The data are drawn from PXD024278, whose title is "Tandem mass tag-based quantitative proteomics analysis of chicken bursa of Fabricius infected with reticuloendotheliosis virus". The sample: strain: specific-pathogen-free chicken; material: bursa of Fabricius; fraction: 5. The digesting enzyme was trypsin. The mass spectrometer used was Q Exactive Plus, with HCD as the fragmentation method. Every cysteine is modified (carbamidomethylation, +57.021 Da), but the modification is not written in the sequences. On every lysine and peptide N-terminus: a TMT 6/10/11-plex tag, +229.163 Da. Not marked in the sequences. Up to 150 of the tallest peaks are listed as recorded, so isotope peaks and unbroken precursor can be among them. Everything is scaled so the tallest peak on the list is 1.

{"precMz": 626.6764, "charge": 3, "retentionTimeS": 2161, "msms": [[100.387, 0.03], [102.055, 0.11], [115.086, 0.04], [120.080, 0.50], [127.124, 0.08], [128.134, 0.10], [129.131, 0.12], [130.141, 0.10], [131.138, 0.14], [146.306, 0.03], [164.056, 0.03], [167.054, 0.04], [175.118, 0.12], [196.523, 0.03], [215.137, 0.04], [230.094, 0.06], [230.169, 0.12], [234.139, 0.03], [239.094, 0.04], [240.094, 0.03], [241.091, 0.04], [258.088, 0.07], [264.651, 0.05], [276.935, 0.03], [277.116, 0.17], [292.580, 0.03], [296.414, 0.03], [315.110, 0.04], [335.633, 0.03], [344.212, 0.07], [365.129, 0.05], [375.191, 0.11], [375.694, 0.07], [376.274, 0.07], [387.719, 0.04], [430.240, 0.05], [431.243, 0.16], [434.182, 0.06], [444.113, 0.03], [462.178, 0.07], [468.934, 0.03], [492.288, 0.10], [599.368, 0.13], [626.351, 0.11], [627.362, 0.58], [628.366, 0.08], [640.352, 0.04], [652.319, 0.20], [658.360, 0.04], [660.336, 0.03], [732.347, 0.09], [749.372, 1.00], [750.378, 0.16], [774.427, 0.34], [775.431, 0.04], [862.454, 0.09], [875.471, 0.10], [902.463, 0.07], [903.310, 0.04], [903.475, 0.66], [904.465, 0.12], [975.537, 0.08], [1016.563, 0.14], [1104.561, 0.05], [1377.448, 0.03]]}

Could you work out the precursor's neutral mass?
(m/z − 1.00728) × 3 = 1877.007 Da.

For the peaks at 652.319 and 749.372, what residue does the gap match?
The gap comes to 97.053. The residue that fits is proline (P), residue mass 97.053.

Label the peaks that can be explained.
- 175.118: y1 +R
- 492.288: y4 +GFL
- 652.319: y5 +C
- 749.372: y6 +P
- 375.191: y6++
- 862.454: y7 +L
- 975.537: y8 +L
- 344.212: b1 +N
- 431.243: b2 +S
- 774.427: b5 +PVF
- 903.475: b6 +E
- 1016.563: b7 +L
- 732.347: y6-NH3
- 230.094: int. PC-CO
- 258.088: int. PC
- 277.116: int. FE
- 315.110: int. PCG
- 365.129: int. CGF
- 462.178: int. PCGF
- 102.055: E immonium
- 120.080: F immonium
- 230.169: intact tag
- 127.124: reporter ion
- 128.134: reporter ion
- 129.131: reporter ion
- 130.141: reporter ion
- 131.138: reporter ion
- 375.694: y6++ iso1
- 750.378: y6 iso1
- 775.431: b5 iso1

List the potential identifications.
NSPVFELLPCGFLR
Conf.: very strong, 99%

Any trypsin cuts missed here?
No missed sites.

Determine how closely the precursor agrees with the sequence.
The theoretical value, m/z 626.6764, yields a relative error of +0.1 ppm.

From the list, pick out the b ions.
b1, b2, b5, b6 and b7.